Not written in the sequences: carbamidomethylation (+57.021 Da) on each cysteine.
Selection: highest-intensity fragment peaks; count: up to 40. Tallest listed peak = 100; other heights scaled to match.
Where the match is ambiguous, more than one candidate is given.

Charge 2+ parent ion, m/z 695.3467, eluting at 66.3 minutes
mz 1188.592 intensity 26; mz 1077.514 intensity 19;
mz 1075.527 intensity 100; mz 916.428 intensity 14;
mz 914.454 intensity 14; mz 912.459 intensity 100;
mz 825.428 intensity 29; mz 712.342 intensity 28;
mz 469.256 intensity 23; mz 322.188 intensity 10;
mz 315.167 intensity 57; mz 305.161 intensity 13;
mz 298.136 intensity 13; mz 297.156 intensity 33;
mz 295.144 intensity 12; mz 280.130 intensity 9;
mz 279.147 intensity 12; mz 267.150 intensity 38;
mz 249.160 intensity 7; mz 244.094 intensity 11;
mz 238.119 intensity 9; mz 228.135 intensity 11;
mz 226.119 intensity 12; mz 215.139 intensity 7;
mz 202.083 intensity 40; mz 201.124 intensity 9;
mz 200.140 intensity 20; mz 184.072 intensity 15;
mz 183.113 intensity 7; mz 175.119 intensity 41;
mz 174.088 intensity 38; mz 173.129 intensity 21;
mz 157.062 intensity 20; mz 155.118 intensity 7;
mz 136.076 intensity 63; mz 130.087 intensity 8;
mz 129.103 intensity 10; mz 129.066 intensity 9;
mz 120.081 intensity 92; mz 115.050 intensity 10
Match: NSLYSLNEFFR
Conf.: 0.99
Modified residues: none
Molecular formula: C64H92N16O19
Backbone bonds with an ion: 8 of 10
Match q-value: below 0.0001
Precursor neutral mass: 1388.679 Da
Assigned peaks: F immonium (120.081) | Y immonium (136.076) | SL-CO internal (173.129) | a2 (174.088) | y1 (175.119) | SL-H2O internal (183.113) | b2-H2O (184.072) | LN-CO internal (200.140) | SL internal (201.124) | b2 (202.083) | LN internal (228.135) | NE internal (244.094) | FF-CO internal (267.150) | FF internal (295.144) | b3-H2O (297.156) | y2-NH3 (305.161) | b3 (315.167) | y2 (322.188) | y3 (469.256) | y5 (712.342) | y6 (825.428) | y7 (912.459) | y8 (1075.527)

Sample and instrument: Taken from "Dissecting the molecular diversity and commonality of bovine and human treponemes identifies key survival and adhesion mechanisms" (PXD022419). Sample details: material: cell pellet. The peptides result from digestion with trypsin. The instrument in this experiment was Q Exactive.